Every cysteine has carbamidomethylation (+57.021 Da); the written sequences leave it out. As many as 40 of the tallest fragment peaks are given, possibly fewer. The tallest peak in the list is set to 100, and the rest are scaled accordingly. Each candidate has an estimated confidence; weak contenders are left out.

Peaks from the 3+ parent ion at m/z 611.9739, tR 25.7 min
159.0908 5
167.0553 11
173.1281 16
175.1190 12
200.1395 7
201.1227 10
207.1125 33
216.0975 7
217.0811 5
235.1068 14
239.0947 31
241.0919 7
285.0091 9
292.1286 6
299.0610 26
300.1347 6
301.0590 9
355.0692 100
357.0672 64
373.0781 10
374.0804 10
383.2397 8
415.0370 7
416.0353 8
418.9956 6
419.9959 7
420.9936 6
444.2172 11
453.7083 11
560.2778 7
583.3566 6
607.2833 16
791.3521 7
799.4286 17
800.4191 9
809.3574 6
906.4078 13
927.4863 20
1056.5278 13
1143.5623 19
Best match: YAGATNLSEGASESLHVK
Confidence: high, 90%
Other contenders: nothing close
Mass error: +5.1 ppm
Measured neutral mass: 1832.900 Da
Residues the ladder does not order: Y1-A2, A4-L7, G10-A11, S12-E13, S14-L15, H16-K18
Fragment matches: 207.1125: a2, 216.0975: GAS internal, 235.1068: b2, 292.1286: b3, 383.2397: y3, 583.3566: y5, 799.4286: y7, 927.4863: y9, 1056.5278: y10, 1143.5623: y11

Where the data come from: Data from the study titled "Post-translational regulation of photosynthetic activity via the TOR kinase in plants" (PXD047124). Organism of origin: Nicotiana benthamiana. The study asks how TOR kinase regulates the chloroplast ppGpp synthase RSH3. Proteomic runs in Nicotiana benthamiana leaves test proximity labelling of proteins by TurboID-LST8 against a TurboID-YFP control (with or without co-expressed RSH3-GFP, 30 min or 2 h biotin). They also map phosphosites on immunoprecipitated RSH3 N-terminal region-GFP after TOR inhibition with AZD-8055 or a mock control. Protein digestion was performed with trypsin. Acquisition details: instrument Q Exactive, fragmentation HCD.